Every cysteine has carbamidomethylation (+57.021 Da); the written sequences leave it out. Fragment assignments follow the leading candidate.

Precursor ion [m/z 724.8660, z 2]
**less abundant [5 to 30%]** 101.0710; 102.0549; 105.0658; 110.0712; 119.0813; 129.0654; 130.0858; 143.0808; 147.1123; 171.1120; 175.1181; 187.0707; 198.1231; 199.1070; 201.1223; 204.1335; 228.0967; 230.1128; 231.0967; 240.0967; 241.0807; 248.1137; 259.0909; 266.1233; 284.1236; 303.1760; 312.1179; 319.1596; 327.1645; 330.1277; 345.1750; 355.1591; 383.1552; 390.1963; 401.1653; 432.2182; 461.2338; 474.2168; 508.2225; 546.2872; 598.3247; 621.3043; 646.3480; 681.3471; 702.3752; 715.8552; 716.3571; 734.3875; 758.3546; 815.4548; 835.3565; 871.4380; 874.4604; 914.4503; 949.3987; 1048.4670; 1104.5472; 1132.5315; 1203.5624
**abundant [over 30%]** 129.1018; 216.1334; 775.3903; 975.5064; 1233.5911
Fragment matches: {"1233.5911": "y10", "975.5064": "y8", "216.1334": "b2", "775.3903": "y6", "1104.5472": "y9", "874.4604": "y7", "646.3480": "y5", "175.1181": "y1", "345.1750": "b3", "303.1760": "y2", "101.0710": "Imm-Q", "716.3571": "precursor-H2O++ isotope", "327.1645": "b3-H2O", "474.2168": "b4", "715.8552": "precursor-H2O++", "681.3471": "y11++", "102.0549": "Imm-E", "199.1070": "b2-NH3", "432.2182": "y3", "198.1231": "b2-H2O"}
Match: SKEETVETLEQR
Confidence: 0.99
Close rivals: nothing close
Mods: none; Molecular formula: C59H101N17O25; Theoretical neutral mass: 1447.7155 Da; Precursor error: +1.4 ppm; Backbone bonds with an ion: 10 of 11; Species: Sparus aurata; Neutral mass: 1447.717 Da; Order taken from the database: T8-L9

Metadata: Species sampled: Sparus aurata. Digest: trypsin. Spectrometer: Q Exactive.